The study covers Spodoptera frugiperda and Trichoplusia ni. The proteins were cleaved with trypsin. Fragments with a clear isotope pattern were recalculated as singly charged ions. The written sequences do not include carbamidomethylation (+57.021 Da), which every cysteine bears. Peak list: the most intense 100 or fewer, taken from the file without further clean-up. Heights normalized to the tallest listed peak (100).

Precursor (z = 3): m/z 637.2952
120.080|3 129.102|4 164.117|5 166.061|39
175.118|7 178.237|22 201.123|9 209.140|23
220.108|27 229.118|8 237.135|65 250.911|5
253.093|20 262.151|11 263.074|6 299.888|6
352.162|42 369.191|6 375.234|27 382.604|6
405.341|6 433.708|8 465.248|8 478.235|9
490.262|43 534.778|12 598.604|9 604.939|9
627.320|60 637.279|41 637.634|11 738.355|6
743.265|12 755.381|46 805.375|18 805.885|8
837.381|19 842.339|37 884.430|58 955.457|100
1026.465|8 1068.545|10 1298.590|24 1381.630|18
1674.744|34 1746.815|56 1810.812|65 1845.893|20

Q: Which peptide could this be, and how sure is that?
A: VHDIM[Oxidation]DDIAEQHDISR (99%)

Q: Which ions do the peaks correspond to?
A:
* 175.118 = y(1)
* 262.151 = y(2)
* 375.234 = y(3)
* 490.262 = y(4)
* 627.320 = y(5)
* 755.381 = y(6)
* 884.430 = y(7)
* 955.457 = y(8)
* 478.235 = y(8)²⁺
* 1068.545 = y(9)
* 534.778 = y(9)²⁺
* 1298.590 = y(11)
* 837.381 = y(14)²⁺
* 1810.812 = y(15)
* 237.135 = b(2)
* 352.162 = b(3)
* 465.248 = b(4)
* 842.339 = b(7)
* 1026.465 = b(9)
* 738.355 = y(6)-NH3
* 369.191 = y(6)-H2O²⁺
* 433.708 = y(7)-H2O²⁺
* 1381.630 = y(12)-CH4SO
* 805.375 = y(14)-CH4SO²⁺
* 1746.815 = y(15)-CH4SO
* 209.140 = a(2)
* 201.123 = IS internal
* 229.118 = DI internal
* 253.093 = HD internal

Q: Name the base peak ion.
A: The peak at m/z 955.457 is assigned to y(8), which represents the last 8 residues (AEQHDISR), charge 1+.

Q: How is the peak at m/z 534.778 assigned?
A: At m/z 534.778: y(9)²⁺, corresponding to the last 9 residues (IAEQHDISR), charge 2+.

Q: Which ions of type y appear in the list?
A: y1, y2, y3, y4, y5, y6, y7, y8, y9, y11, y14 and y15.

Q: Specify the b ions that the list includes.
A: b2, b3, b4, b7 and b9.